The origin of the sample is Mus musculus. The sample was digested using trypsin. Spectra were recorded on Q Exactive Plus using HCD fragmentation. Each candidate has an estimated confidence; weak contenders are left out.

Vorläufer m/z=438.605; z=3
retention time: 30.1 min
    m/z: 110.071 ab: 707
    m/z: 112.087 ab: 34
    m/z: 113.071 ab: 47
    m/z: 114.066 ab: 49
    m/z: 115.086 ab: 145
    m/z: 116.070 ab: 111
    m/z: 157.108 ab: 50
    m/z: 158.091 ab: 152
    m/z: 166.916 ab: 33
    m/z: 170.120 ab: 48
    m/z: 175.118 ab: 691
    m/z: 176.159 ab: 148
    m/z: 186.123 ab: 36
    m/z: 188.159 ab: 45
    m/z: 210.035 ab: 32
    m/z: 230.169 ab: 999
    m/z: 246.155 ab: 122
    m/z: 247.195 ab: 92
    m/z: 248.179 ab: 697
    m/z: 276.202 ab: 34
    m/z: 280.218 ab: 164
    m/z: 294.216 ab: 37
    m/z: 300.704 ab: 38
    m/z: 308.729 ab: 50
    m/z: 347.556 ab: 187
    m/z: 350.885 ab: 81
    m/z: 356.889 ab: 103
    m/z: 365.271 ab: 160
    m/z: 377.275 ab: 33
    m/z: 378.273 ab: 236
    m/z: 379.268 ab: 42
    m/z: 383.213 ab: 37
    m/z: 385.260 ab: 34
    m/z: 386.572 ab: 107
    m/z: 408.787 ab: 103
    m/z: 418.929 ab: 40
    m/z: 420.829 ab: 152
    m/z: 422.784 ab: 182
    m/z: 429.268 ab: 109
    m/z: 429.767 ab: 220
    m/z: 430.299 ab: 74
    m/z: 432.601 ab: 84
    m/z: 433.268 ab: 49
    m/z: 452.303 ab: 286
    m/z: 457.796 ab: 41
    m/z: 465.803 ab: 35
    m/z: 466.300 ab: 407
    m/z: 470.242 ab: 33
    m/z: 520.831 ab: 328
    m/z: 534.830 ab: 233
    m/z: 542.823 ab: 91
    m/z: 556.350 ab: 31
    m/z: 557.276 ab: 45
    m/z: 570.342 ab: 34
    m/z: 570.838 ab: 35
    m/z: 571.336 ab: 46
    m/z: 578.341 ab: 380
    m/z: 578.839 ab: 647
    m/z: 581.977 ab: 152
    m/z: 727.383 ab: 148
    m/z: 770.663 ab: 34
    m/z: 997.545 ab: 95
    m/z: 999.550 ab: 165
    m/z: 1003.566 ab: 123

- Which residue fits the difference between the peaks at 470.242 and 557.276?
  The spacing of 87.034 matches serine (S), whose residue mass is 87.032.

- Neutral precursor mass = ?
  1312.793 Da, from (m/z − 1.00728) × 3.

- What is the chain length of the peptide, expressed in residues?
  The peptide is 8 residues long.

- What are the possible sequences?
  (tmt)-K(tmt)GLSSHAR
Posterior probability: 0.99

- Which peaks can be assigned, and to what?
  230.17 → cleaved tag
110.07 → imm(H)
175.12 → y1
466.30 → b5 2+
534.83 → b6 2+
422.78 → b4 2+
158.09 → y1-NH3
727.38 → y7
246.16 → y2
432.60 → precursor-H2O 3+
157.11 → y1-H2O
557.28 → y5
379.27 → b3 2+
294.22 → b1 2+
383.21 → y3
112.09 → imm(R-NH3)
570.34 → b7 2+
470.24 → y4